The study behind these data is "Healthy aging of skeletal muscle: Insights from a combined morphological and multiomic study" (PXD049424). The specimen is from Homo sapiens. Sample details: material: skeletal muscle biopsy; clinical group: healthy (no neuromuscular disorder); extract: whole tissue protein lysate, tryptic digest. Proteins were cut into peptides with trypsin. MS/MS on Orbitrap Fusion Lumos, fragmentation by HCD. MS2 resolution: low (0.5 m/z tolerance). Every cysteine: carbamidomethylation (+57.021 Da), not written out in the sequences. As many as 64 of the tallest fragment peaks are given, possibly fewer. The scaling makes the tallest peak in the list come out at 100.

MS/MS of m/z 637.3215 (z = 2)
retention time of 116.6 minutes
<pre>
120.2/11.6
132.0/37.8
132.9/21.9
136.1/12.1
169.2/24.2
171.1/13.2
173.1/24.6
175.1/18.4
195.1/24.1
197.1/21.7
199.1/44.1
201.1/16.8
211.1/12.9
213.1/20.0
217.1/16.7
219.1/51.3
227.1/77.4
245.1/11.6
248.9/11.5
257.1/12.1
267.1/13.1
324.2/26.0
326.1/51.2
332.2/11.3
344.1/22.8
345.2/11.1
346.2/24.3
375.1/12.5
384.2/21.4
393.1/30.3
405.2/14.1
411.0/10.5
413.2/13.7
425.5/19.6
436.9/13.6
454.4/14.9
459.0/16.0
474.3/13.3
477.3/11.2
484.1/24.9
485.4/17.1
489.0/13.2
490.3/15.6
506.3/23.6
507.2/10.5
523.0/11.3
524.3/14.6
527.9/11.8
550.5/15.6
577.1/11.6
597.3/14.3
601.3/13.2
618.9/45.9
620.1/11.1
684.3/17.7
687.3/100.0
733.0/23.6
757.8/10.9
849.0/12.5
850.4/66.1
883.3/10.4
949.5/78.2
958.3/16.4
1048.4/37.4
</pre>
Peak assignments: 219.1 (y2+); 132.0 (y1+); 324.2 (b3+); 484.1 (b4+); 197.1 (a2+); 684.3 (b6+); 201.1 (y2-H2O+); 597.3 (b5+); 332.2 (y3+)
Assignment: (pyro)-QIVCISEEISL
Assignment confidence: very likely
Other candidates: -
Modifications: cyclisation to pyroglutamate on the N-terminus
Formula: C55H92N12O20S
Precursor error: +1.0 ppm
Intensity explained: 15%
Bond coverage: 7 of 10
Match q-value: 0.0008
Protein's organism: Homo sapiens